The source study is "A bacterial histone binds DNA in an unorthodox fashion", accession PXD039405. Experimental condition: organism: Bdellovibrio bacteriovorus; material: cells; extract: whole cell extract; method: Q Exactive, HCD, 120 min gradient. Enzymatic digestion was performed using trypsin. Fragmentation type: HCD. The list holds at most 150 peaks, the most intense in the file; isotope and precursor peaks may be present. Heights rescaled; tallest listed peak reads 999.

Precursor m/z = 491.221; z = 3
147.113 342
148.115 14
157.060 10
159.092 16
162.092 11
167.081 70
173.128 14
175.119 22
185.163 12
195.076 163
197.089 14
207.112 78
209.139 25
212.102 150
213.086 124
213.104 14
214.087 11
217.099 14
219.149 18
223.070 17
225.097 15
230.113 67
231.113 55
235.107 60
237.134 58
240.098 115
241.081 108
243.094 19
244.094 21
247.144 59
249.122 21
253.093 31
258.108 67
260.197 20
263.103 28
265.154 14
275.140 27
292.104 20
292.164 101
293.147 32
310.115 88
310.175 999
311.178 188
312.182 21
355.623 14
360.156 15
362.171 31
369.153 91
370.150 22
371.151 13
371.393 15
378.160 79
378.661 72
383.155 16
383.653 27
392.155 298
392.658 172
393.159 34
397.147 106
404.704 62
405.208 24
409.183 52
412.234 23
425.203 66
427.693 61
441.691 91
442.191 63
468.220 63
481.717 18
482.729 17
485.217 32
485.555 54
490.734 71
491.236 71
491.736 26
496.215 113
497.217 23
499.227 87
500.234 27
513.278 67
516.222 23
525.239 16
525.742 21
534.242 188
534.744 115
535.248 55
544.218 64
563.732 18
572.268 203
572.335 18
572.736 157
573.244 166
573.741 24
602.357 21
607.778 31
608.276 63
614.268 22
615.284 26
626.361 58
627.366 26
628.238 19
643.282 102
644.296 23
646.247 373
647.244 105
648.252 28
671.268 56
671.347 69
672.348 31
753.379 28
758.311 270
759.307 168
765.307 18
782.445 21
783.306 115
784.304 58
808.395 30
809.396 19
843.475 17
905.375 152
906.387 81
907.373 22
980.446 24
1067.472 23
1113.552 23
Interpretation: QEFSGDHVFDYK [confident]
Chemical formula: C67H90N16O22 | Monoisotopic mass: 1470.6416 Da | Explained intensity: 61% | Cleavages seen: 9 of 11 | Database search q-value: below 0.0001 | Protein: Small ribosomal subunit protein bS18 (rpsR, Q6MPB8) | Precursor neutral mass: 1470.641 Da | Residues the ladder does not order: Q1-E2, G5-D6
Fragment matches: 147.113 is y1+; 148.115 is y1+ 13C; 207.112 is FS-CO internal; 209.139 is HV-CO internal; 217.099 is FS-H2O internal; 219.149 is VF-CO internal; 225.097 is DH-CO internal; 230.113 is a2+; 235.107 is FS internal; 237.134 is HV internal; 240.098 is b2-H2O+; 241.081 is b2-NH3+; 247.144 is VF internal; 253.093 is DH internal; 258.108 is b2+; 263.103 is FD internal; 292.164 is y2-H2O+; 293.147 is y2-NH3+; 310.115 is GDH internal; 310.175 is y2+; 311.178 is y2+ 13C; 312.182 is y2+ 13C2; 362.171 is VFD internal; 392.155 is b7-H2O++; 392.658 is b7-H2O++ 13C; 393.159 is b7-H2O++ 13C2; 397.147 is SGDH internal; 404.704 is y6++; 405.208 is y6++ 13C; 409.183 is GDHV internal; 425.203 is y3+; 441.691 is b8-H2O++; 442.191 is b8-H2O++ 13C; 481.717 is y8-H2O++; 485.217 is precursor-H2O+++; 485.555 is precursor-H2O+++ 13C; 499.227 is DHVF internal; 500.234 is DHVF internal 13C; 525.239 is y9-H2O++; 525.742 is y9-H2O++ 13C; 534.242 is y9++; 534.744 is y9++ 13C; 535.248 is y9++ 13C2; 572.268 is y4+; 572.736 is b10-H2O++; 607.778 is y10++; 646.247 is b6-H2O+; 671.347 is y5+; 672.348 is y5+ 13C; 783.306 is b7-H2O+; 784.304 is b7-H2O+ 13C; 808.395 is y6+; 809.396 is y6+ 13C; 980.446 is y8+; 1067.472 is y9+